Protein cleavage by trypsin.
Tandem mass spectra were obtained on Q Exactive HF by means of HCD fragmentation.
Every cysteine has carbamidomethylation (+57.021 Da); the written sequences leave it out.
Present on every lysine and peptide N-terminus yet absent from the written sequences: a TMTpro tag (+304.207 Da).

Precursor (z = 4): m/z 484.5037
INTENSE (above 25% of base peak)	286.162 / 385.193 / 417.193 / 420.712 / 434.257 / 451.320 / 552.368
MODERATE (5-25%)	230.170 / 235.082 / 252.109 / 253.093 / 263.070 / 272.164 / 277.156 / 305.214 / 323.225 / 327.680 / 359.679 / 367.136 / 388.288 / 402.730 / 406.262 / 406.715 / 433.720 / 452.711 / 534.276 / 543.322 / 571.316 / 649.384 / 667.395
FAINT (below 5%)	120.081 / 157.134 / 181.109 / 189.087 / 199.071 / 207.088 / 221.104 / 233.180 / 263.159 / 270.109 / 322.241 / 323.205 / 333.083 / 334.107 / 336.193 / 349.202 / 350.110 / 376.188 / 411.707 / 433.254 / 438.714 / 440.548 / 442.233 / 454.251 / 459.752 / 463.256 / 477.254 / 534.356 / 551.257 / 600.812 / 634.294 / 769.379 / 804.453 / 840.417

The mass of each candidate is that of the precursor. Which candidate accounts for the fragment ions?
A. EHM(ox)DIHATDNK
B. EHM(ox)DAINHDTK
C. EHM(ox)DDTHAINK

The answer is B, EHM(ox)DAINHDTK. The matched b and y ions number 6 for A, 12 for B and 6 for C.

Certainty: near certain, 99%
Fragment matches:
ion	m/z
NH internal	252.109
HD internal	253.093
M(ox)D internal	263.070
b2-18^2+	277.156
b2^2+	286.162
tag ion	305.214
M(ox)DA internal	334.107
b3^2+	359.679
NHD internal	367.136
y10^4+	376.188
y4^2+	402.730
a1	406.262
b4^2+	417.193
b1	434.257
y1	451.320
b5^2+	452.711
y5^2+	459.752
y2-18	534.356
a2	543.322
y2	552.368
b2	571.316
y8-17^2+	600.812
y3-18	649.384
y3	667.395
b4-64	769.379
y4	804.453
b5-64	840.417